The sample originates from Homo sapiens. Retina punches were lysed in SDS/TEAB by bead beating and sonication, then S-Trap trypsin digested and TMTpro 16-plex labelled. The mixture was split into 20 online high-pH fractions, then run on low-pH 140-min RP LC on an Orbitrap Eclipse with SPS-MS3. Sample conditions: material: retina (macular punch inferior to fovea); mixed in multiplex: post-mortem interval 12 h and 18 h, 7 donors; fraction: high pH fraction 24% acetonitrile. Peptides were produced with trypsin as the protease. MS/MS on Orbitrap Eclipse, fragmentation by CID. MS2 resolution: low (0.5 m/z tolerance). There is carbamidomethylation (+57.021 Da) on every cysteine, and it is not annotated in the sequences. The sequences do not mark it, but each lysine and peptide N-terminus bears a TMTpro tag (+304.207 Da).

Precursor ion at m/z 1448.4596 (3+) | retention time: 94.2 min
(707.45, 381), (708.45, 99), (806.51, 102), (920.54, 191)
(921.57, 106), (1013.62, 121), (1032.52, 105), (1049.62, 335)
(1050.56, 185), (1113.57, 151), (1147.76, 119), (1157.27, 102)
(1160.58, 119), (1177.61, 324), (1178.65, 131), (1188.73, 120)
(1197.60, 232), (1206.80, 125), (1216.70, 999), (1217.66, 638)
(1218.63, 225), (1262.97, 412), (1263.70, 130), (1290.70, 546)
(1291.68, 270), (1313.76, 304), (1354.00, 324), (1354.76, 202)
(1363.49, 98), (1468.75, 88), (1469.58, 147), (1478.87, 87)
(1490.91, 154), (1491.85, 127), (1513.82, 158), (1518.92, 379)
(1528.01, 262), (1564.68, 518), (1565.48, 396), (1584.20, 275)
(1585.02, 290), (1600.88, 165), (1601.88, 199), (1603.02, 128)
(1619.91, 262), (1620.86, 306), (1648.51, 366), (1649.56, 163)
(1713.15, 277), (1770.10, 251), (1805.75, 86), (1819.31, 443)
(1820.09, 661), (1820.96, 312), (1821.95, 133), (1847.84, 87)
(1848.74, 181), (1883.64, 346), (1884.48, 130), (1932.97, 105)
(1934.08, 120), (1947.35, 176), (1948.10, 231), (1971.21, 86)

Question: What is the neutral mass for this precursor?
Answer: Result 4342.357 Da; calc: (m/z − 1.00728) × 3.

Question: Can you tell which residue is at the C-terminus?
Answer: Residue: lysine (K).

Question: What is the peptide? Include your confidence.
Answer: VVEREEAVPEASPVTQAGASVITVETVIQENVGAQK
Chance of being right: 0.99
Also possible: nothing close

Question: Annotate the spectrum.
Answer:
m/z 707.45: y4
m/z 806.51: y5
m/z 920.54: y6
m/z 1049.62: y7
m/z 1177.61: y8
m/z 1290.70: y9
m/z 1490.91: y11
m/z 1619.91: y12
m/z 1820.09: y14
m/z 1932.97: y15
m/z 1564.68: y28 2+
m/z 1216.70: b8
m/z 1313.76: b9
m/z 1513.82: b11
m/z 1600.88: b12
m/z 1013.62: b16 2+
m/z 1113.57: b19 2+
m/z 1262.97: b22 2+
m/z 1584.20: b28 2+
m/z 1819.31: b32 2+
m/z 1947.35: b35 2+
m/z 1032.52: y7-NH3
m/z 1160.58: y8-NH3
m/z 1601.88: y12-H2O
m/z 1147.76: b20-H2O 2+
m/z 1468.75: b26-H2O 2+
m/z 1188.73: a8
m/z 708.45: y4 isotope
m/z 921.57: y6 isotope
m/z 1050.56: y7 isotope
m/z 1178.65: y8 isotope
m/z 1217.66: b8 isotope
m/z 1291.68: y9 isotope
m/z 1491.85: y11 isotope
m/z 1603.02: y12-H2O isotope
m/z 1620.86: y12 isotope
m/z 1820.96: y14 isotope
m/z 1934.08: y15 isotope

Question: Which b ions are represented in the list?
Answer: b8, b9, b11, b12, b16, b19, b22, b28, b32 and b35.

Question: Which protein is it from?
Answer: Band 4.1-like protein 2 (EPB41L2, O43491), residues 787 to 822.

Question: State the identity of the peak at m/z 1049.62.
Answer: The peak at m/z 1049.62 is assigned to y7, which represents the last 7 residues (ENVGAQK), charge 1+.

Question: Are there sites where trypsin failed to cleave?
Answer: 1; cleavage was missed after R4.